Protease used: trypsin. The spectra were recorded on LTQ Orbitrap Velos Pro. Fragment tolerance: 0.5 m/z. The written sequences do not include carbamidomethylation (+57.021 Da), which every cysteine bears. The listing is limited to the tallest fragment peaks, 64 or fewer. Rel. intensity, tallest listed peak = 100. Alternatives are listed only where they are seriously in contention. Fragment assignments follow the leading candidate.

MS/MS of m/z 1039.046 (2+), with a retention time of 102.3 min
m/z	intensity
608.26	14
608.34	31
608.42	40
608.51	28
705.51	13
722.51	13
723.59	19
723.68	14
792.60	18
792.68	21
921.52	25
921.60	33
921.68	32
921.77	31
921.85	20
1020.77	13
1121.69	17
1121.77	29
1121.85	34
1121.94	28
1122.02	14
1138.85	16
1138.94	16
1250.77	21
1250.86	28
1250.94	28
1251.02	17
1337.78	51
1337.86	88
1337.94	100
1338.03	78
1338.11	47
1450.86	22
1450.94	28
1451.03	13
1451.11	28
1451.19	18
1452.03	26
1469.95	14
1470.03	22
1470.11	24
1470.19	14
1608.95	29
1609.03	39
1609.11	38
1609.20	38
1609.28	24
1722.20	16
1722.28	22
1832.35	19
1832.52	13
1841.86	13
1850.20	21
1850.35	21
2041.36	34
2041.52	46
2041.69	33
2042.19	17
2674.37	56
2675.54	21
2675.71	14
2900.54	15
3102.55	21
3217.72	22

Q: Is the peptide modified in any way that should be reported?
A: No reportable modification.

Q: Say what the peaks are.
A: y5 = 608.42, y7 +AI = 792.68, y8 +E = 921.60, y9 +V = 1020.77, y10 +T = 1121.85, y11 +E = 1250.94, y12 +S = 1337.94, y13 +L = 1451.11, y15 +GT = 1609.03, y16 +I = 1722.28, y17 +Q = 1850.35, b14 = 1470.11, b7-H2O = 722.51, b7-NH3 = 723.59, b11-H2O = 1138.85

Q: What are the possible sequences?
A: LNQIGTLSETVEAITMTQK [0.99]

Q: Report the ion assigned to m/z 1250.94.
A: Ion y11 is the peak at m/z 1250.94: the last 11 residues (ETVEAITMTQK), charge 1+.

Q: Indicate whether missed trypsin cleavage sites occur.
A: Zero missed sites.

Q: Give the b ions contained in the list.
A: b14.

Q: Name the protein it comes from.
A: Enolase (eno, Q6MTZ2, Mycoplasma mycoides), residues 361 to 379.